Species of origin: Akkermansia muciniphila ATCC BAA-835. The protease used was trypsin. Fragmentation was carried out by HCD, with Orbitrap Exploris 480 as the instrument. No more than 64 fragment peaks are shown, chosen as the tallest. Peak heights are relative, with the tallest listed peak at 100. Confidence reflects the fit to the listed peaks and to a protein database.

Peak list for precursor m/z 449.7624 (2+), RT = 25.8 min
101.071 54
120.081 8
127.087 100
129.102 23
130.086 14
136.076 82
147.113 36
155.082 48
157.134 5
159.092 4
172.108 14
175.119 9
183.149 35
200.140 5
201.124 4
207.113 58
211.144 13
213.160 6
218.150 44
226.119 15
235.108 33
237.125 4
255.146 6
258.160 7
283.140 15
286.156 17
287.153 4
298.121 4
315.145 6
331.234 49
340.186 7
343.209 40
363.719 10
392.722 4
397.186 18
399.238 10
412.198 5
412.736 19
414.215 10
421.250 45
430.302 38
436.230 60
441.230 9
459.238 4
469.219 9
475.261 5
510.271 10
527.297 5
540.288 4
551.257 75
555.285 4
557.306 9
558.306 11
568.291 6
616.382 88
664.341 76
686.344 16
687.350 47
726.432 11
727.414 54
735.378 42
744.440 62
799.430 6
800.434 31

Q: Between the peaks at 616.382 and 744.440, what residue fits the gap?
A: Spacing 128.058 -> glutamine (Q), residue mass 128.059.

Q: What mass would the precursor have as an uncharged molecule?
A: Computed: 897.510 Da. Method: (m/z − 1.00728) × 2.

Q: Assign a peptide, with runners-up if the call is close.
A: GPQWVLAK
Posterior probability: 99%

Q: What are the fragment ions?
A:
m/z 101.071: Q immonium
m/z 127.087: a2
m/z 129.102: y1-H2O
m/z 130.086: y1-NH3
m/z 147.113: y1
m/z 155.082: b2
m/z 159.092: W immonium
m/z 200.140: y2-H2O
m/z 201.124: y2-NH3
m/z 213.160: int. VL
m/z 218.150: y2
m/z 226.119: int. PQ
m/z 255.146: a3
m/z 258.160: int. WV-CO
m/z 283.140: b3
m/z 286.156: int. WV
m/z 287.153: int. QW-CO
m/z 315.145: int. QW
m/z 331.234: y3
m/z 399.238: int. WVL
m/z 412.198: int. PQW
m/z 412.736: y7-NH3 2+
m/z 414.215: int. QWV
m/z 421.250: y7 2+
m/z 430.302: y4
m/z 469.219: b4
m/z 527.297: int. QWVL
m/z 551.257: b5-NH3
m/z 568.291: b5
m/z 616.382: y5
m/z 664.341: b6-NH3
m/z 727.414: y6-NH3
m/z 735.378: b7-NH3
m/z 744.440: y6